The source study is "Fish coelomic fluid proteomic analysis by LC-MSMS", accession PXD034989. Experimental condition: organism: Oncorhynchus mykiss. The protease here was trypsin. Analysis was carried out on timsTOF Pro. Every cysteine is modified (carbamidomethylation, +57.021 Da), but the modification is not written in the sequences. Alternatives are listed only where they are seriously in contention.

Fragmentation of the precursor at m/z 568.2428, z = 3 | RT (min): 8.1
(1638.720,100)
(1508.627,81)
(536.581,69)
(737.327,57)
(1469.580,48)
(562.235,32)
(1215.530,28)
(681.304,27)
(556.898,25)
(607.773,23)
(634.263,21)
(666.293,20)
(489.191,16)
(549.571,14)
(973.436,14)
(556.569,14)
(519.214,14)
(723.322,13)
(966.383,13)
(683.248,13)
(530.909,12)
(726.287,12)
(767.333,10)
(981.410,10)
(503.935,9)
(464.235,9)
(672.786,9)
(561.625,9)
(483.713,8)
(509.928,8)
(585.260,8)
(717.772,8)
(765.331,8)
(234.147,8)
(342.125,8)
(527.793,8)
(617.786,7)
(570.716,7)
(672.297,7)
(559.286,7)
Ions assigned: 234.15 (y(2)), 342.13 (b(3)), 464.24 (y(4)), 489.19 (b(4)), 519.21 (b(9)++), 562.24 (parent-H2O+++), 607.77 (y(11)++), 666.29 (y(6)), 672.30 (y(12)-H2O++), 672.79 (y(12)-NH3++), 681.30 (y(12)++), 683.25 (b(6)-NH3), 726.29 (b(13)-H2O++), 737.33 (y(7)), 765.33 (b(7)-CH4SO), 966.38 (b(8)), 1469.58 (b(13)), 1508.63 (y(13))
Candidate sequences:
#1 GHM(ox)FPNEHASDTESK [99%]
Chemical formula: C70H103N21O27S
Calculated monoisotopic mass: 1701.7053 Da
Mass error: +0.7 ppm
Explained intensity: 50%
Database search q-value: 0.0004
From protein: Endonuclease domain-containing 1 protein (GSONMT00056257001, A0A060YJY4)
Observed mass: 1701.707 Da
Residues whose order the peaks leave open: G1-H2, P5-H8, S10-D11, T12-E13, S14-K15